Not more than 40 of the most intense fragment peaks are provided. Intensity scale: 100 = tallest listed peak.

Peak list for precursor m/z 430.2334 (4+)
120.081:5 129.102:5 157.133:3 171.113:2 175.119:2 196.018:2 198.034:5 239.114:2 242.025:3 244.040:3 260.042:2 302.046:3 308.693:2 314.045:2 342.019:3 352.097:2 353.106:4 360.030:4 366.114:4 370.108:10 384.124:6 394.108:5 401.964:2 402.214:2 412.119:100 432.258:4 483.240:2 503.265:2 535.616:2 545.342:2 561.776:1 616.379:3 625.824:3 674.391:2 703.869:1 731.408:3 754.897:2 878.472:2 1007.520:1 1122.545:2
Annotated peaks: 175.119: y1, 432.258: y3, 545.342: y4, 616.379: y5, 308.693: y5^2, 731.408: y6, 878.472: y7, 1007.520: y8, 1122.545: y9, 561.776: y9^2, 625.824: y10^2, 703.869: y12^2, 503.265: y13^3, 535.616: y14^3, 401.964: y14^4, 120.081: immonium F, 402.214: y14^4+i
ID: LPTGVKDEFDALKER (confidence 0.99)
Molecular formula: C76H124N20O25 | Theoretical neutral mass: 1716.9046 Da | Explained intensity: 19% | Backbone bonds with an ion: 12 of 14 | Measured neutral mass: 1716.904 Da

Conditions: The sample was sourced from Mycobacterium tuberculosis H37Rv. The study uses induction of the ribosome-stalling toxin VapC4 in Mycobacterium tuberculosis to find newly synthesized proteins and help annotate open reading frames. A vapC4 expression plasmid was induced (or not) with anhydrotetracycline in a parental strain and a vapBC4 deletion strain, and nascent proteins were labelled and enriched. The protease here was trypsin. The instrument was Orbitrap Eclipse.